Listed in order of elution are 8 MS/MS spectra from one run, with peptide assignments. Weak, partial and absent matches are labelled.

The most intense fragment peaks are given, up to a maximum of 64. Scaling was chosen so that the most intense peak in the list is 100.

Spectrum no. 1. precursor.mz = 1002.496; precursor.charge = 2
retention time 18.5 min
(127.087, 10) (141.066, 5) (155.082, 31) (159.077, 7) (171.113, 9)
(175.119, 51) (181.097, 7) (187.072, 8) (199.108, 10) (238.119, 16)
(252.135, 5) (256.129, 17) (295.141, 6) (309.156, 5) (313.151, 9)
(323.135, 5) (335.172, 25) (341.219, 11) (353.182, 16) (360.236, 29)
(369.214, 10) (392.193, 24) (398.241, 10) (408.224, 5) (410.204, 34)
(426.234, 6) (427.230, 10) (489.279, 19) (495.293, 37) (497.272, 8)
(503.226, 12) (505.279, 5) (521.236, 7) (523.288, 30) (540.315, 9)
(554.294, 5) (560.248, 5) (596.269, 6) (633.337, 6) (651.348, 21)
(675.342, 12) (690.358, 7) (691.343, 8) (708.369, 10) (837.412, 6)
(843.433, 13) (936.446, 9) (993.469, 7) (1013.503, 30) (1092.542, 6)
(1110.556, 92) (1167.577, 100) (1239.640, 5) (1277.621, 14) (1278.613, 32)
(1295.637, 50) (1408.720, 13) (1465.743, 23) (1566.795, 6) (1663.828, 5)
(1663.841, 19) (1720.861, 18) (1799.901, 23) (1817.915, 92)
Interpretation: GEPGPTGIQGPP(+15.99)GPAGEEGKR
Conf.: 75%
Measured neutral mass: 2002.977 Da
Fragment annotation:
| m/z | ion |
|---|---|
| 1167.577 | y12 |
| 1110.556 | y11 |
| 1817.915 | y19 |
| 175.119 | y1 |
| 1295.637 | y13 |
| 410.204 | internal-PGPTG |
| 1278.613 | y13-NH3 |
| 155.082 | internal-PG |
| 523.288 | internal-PGPTGI |
| 1013.503 | y10 |
| 360.236 | y3 |
| 1465.743 | y15 |
| 1799.901 | y19-H2O |
| 489.279 | y4 |
| 1663.841 | y17 |
| 1720.861 | y18 |
| 256.129 | a3 |
| 353.182 | internal-PGPT |
| 1277.621 | y13-H2O |
| 843.433 | y8 |
| 1408.720 | y14 |
| 675.342 | y6 |
| 369.214 | internal-PTGI |
| 127.087 | internal-PG-CO |
| 199.108 | internal-PT |
| 313.151 | internal-GPTG |
| 171.113 | internal-GI |
| 187.072 | b2 |
| 691.343 | b8-H2O |
| 497.272 | internal-PTGIQ |
| 181.097 | internal-PT-H2O |
| 159.077 | a2 |
| 521.236 | b6-H2O |
| 837.412 | b9 |
| 1566.795 | y16 |
| 596.269 | b7 |
| 1092.542 | y11-H2O |
| 554.294 | internal-PTGIQG |
| 323.135 | b4-H2O |
| 252.135 | internal-PGP |

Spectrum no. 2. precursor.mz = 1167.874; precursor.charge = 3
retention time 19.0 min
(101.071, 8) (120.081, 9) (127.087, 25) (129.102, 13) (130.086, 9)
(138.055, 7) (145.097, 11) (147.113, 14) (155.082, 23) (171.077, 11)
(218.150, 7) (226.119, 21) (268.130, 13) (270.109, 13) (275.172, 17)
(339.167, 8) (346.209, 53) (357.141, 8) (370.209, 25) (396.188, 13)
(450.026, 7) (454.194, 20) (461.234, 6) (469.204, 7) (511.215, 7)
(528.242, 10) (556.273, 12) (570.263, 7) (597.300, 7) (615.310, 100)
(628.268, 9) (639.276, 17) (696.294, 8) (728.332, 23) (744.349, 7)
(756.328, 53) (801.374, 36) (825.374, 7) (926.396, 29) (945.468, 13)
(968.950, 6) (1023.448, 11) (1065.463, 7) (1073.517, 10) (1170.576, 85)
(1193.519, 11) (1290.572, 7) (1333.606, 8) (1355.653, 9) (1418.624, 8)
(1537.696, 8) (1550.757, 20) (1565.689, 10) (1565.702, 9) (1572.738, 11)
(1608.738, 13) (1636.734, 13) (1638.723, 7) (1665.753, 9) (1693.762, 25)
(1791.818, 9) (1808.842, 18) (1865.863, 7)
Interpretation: no confident match
Measured neutral mass: 3500.600 Da

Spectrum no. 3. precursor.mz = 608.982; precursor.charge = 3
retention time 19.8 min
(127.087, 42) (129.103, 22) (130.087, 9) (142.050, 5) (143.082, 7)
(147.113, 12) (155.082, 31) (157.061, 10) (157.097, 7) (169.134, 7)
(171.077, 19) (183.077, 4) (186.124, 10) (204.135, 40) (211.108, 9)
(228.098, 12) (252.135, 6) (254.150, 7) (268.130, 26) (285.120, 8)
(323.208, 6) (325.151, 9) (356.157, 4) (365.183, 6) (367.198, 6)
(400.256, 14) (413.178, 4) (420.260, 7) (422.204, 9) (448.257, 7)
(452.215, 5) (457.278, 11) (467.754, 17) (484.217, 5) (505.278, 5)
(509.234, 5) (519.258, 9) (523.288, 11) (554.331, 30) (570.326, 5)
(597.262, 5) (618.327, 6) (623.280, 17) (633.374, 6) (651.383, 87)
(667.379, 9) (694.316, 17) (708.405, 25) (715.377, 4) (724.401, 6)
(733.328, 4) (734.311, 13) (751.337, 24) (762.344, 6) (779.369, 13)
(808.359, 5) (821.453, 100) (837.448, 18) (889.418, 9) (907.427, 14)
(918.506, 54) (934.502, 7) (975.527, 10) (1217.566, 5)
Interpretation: VGPP(+15.99)GPSGNAGPP(+15.99)GPPGPVGK
Conf.: 70%
Measured neutral mass: 1823.924 Da
Fragment annotation:
| m/z | ion |
|---|---|
| 821.453 | y9 |
| 651.383 | y7 |
| 918.506 | y10 |
| 127.087 | internal-GP-CO |
| 204.135 | y2 |
| 155.082 | internal-GP |
| 554.331 | y6 |
| 268.130 | internal-GPP(+15.99) |
| 708.405 | y8 |
| 129.103 | a2 |
| 171.077 | internal-P(+15.99)G |
| 400.256 | y4 |
| 907.427 | b11 |
| 779.369 | b9 |
| 147.113 | y1 |
| 457.278 | y5 |
| 186.124 | y2-H2O |
| 975.527 | y11 |
| 519.258 | internal-PP(+15.99)GPPG |
| 130.087 | y1-NH3 |
| 325.151 | internal-GPP(+15.99)G |
| 211.108 | internal-PP(+15.99) |
| 422.204 | internal-P(+15.99)GPPG |
| 889.418 | b11-H2O |
| 157.097 | b2 |
| 143.082 | internal-P(+15.99)G-CO |
| 448.257 | internal-PPGPV |
| 254.150 | b3 |
| 367.198 | b4 |
| 252.135 | internal-GPP |
| 365.183 | internal-PP(+15.99)GP |
| 762.344 | b9-NH3 |
| 452.215 | internal-PP(+15.99)GPS |
| 484.217 | internal-PSGNAG |
| 505.278 | internal-PPGPVG |
| 509.234 | internal-PP(+15.99)GPSG |
| 356.157 | internal-PSGN |

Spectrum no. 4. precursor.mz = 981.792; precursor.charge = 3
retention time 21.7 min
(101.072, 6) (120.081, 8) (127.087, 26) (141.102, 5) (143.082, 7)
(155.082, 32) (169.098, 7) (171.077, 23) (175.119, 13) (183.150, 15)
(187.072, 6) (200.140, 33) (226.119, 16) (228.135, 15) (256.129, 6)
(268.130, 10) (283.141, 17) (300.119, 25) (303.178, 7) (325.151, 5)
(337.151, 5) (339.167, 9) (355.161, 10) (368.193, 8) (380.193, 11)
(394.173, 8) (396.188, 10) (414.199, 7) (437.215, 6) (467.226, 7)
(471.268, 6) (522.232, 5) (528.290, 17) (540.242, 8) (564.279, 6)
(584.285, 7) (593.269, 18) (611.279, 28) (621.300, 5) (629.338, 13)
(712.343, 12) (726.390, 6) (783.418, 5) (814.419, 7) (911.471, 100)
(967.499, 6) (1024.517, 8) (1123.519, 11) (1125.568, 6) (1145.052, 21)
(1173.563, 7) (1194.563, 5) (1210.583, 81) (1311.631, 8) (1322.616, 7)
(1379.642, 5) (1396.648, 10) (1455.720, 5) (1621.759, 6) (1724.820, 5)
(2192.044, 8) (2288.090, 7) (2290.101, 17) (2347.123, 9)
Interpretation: GPP(+15.99)GASGAPGPQGFQGPAGEP(+15.99)GEPGQTGPAGAR
Conf.: 65%
Measured neutral mass: 2942.354 Da
Fragment annotation:
| m/z | ion |
|---|---|
| 911.471 | y10 |
| 1210.583 | y13 |
| 155.082 | b2 |
| 611.279 | b8 |
| 127.087 | a2 |
| 300.119 | internal-GEP(+15.99) |
| 171.077 | internal-P(+15.99)G |
| 593.269 | b8-H2O |
| 283.141 | internal-GPQ |
| 528.290 | y6 |
| 226.119 | internal-PQ |
| 629.338 | y7 |
| 175.119 | y1 |
| 380.193 | internal-PGPQ |
| 355.161 | internal-PAGE |
| 396.188 | b5 |
| 1396.648 | y15 |
| 268.130 | b3 |
| 339.167 | internal-PP(+15.99)GA |
| 540.242 | b7 |
| 120.081 | immonium F |
| 368.193 | a5 |
| 584.285 | internal-PGPQGF |
| 1322.616 | b15 |
| 143.082 | internal-P(+15.99)G-CO |
| 814.419 | y9 |
| 303.178 | y3 |
| 169.098 | internal-AP |
| 1621.759 | y18 |
| 471.268 | y5 |
| 101.072 | immonium Q |
| 437.215 | internal-PGPQG |
| 187.072 | internal-GE |
| 256.129 | internal-TGP |
| 141.102 | internal-AP-CO |
| 522.232 | b7-H2O |
| 1379.642 | b16 |
| 1194.563 | b14 |
| 325.151 | b4 |

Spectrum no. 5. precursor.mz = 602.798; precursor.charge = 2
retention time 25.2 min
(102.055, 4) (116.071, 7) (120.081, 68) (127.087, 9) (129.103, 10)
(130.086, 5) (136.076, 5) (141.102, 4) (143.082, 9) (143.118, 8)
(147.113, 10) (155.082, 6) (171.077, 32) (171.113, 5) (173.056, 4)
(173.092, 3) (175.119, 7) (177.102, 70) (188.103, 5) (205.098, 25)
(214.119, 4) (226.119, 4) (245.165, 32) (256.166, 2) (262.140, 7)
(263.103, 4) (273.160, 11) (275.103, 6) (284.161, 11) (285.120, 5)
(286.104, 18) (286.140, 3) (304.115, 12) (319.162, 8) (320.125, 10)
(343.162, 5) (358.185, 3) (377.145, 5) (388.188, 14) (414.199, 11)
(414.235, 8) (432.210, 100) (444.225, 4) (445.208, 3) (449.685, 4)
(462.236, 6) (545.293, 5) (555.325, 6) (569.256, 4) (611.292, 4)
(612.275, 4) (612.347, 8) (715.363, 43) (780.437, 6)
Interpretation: GFDGLP(+15.99)GLP(+15.99)GDK
Conf.: 75%
Measured neutral mass: 1203.581 Da
Fragment annotation:
| m/z | ion |
|---|---|
| 432.210 | y4 |
| 177.102 | a2 |
| 120.081 | immonium F |
| 715.363 | y7 |
| 171.077 | internal-P(+15.99)G |
| 205.098 | b2 |
| 286.104 | internal-P(+15.99)GD |
| 414.199 | y4-H2O |
| 284.161 | internal-GLP(+15.99) |
| 129.103 | y1-H2O |
| 320.125 | b3 |
| 147.113 | y1 |
| 143.082 | internal-P(+15.99)G-CO |
| 319.162 | y3 |
| 143.118 | internal-GL-CO |
| 262.140 | y2 |
| 377.145 | b4 |
| 545.293 | y5 |
| 171.113 | internal-GL |
| 130.086 | y1-NH3 |
| 263.103 | internal-FD |
| 569.256 | internal-P(+15.99)GLP(+15.99)GD |
| 173.056 | internal-DG |
| 286.140 | internal-DGL |
| 358.185 | y7^2 |

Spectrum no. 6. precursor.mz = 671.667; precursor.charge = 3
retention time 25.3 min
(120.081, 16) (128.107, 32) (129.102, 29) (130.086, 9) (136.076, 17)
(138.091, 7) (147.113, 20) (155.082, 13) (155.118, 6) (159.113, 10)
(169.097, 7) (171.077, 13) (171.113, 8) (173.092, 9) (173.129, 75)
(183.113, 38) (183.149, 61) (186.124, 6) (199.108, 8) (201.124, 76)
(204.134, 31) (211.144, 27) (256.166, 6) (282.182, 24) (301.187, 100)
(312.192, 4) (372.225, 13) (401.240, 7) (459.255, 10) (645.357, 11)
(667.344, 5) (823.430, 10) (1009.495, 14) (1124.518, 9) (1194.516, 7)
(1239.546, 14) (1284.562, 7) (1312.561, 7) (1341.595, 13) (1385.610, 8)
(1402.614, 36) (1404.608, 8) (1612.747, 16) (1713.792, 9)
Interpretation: VTVTPIYDDGEGVSVSAPGK, carrying a sodium ion in place of a proton (+21.982 Da) at an undetermined site
Conf.: 90%
Measured neutral mass: 2011.979 Da
Fragment annotation:
| m/z | ion |
|---|---|
| 301.187 | y3 |
| 201.124 | b2 |
| 173.129 | a2 |
| 183.149 | internal-PI-CO |
| 183.113 | b2-H2O |
| 1402.614 | y14 |
| 204.134 | y2 |
| 129.102 | y1-H2O |
| 211.144 | internal-PI |
| 282.182 | b3-H2O |
| 147.113 | y1 |
| 136.076 | immonium Y |
| 1612.747 | y16 |
| 1009.495 | y11 |
| 1239.546 | y13 |
| 372.225 | y4 |
| 155.082 | internal-PG |
| 645.357 | y7 |
| 459.255 | y5 |
| 1713.792 | y17 |
| 130.086 | y1-NH3 |
| 1124.518 | y12 |
| 199.108 | internal-TP |
| 171.113 | internal-TP-CO |
| 401.240 | b4 |
| 169.097 | internal-AP |
| 186.124 | y2-H2O |
| 312.192 | internal-TPI |

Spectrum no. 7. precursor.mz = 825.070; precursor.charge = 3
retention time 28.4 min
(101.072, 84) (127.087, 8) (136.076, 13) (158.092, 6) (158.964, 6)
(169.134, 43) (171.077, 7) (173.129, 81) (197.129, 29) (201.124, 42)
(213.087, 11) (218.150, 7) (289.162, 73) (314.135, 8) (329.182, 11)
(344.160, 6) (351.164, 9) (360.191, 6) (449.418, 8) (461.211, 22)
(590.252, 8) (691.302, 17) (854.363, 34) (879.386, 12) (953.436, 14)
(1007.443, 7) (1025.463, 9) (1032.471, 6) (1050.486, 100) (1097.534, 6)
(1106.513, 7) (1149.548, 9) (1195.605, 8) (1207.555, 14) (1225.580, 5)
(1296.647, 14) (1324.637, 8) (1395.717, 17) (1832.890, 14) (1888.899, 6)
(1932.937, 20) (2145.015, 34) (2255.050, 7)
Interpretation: SLQPDTPYTVTVVPVYTEGDGGR with a sodium ion in place of a proton (+21.982 Da); the site is not settled
Conf.: 90%
Measured neutral mass: 2472.188 Da
Fragment annotation:
| m/z | ion |
|---|---|
| 1050.486 | y10 |
| 101.072 | immonium Q |
| 173.129 | a2 |
| 289.162 | y3 |
| 169.134 | internal-VP-CO |
| 201.124 | b2 |
| 2145.015 | y20 |
| 854.363 | y8 |
| 197.129 | internal-VP |
| 461.211 | y5 |
| 691.302 | y7 |
| 1296.647 | a12 |
| 1207.555 | b11-H2O |
| 953.436 | y9 |
| 136.076 | immonium Y |
| 329.182 | b3 |
| 1025.463 | b9 |
| 1149.548 | y11 |
| 590.252 | y6 |
| 1324.637 | b12 |
| 2255.050 | y21-H2O |
| 1007.443 | b9-H2O |
| 1106.513 | b10-H2O |
| 158.092 | y1-NH3 |
| 360.191 | internal-PVY |
| 1032.471 | y10-H2O |
| 1225.580 | b11 |

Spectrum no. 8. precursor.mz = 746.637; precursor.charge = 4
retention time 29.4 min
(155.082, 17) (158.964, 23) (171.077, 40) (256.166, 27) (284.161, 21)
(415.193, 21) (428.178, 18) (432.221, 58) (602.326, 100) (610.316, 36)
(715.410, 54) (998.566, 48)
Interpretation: GPSGEP(+15.99)GTAGPPGTP(+15.99)GPQGLLGAP(+15.99)GILGLP(+15.99)GSR
Conf.: 10%
Alternatives: GPSGEPGTAGPP(+15.99)GTP(+15.99)GPQGLLGAP(+15.99)GILGLP(+15.99)GSR, probability 10%; GPSGEP(+15.99)GTAGPP(+15.99)GTPGPQGLLGAP(+15.99)GILGLP(+15.99)GSR, probability 10%
Measured neutral mass: 2982.519 Da
Fragment annotation (first sequence):
| m/z | ion |
|---|---|
| 602.326 | y6 |
| 432.221 | y4 |
| 715.410 | y7 |
| 998.566 | y10 |
| 171.077 | internal-P(+15.99)G |
| 284.161 | internal-P(+15.99)GI |
| 415.193 | y4-NH3 |
| 428.178 | b5 |
| 155.082 | b2 |

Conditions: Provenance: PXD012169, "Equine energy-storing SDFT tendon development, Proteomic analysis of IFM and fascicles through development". The sample was obtained from Equus caballus. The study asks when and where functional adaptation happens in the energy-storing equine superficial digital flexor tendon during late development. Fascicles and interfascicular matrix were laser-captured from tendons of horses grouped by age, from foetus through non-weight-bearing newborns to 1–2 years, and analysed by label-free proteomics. Sample details: material: superficial digital flexor tendon fascicles; time: foetus (6-9 months gestation). The digestion used trypsin. The mass spectrometer was Q Exactive.